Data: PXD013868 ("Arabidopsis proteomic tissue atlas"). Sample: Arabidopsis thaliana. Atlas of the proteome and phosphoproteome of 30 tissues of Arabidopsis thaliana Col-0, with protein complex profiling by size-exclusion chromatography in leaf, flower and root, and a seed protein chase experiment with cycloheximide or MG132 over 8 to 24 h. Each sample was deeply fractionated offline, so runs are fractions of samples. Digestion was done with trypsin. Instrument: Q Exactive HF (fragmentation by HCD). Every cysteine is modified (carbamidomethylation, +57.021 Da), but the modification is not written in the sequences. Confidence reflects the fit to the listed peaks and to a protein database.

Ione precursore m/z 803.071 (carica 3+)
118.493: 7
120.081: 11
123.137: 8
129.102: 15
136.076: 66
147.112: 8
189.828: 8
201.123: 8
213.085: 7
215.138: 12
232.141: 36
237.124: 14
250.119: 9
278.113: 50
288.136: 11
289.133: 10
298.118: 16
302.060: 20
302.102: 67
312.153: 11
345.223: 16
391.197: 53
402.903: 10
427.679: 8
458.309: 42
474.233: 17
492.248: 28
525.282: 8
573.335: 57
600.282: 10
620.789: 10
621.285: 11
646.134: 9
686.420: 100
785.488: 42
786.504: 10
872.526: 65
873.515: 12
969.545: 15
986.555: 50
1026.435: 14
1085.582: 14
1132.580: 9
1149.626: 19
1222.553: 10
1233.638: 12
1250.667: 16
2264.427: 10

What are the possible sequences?
EWECKPDVITYNSVLDILGR (confidence 99%)

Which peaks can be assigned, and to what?
136.076 is imm Y; 213.085 is int(PD); 215.138 is int(IT); 232.141 is y2; 250.119 is int(YN-CO); 278.113 is int(YN); 288.136 is a2; 289.133 is int(CK); 298.118 is b2-H2O; 312.153 is int(PDV); 345.223 is y3; 458.309 is y4; 492.248 is int(ITYN); 573.335 is y5; 620.789 is b10-H2O^2; 621.285 is b10-NH3^2; 686.420 is y6; 785.488 is y7; 872.526 is y8; 969.545 is y9-NH3; 986.555 is y9; 1026.435 is b8-H2O; 1149.626 is y10; 1233.638 is y11-NH3; 1250.667 is y11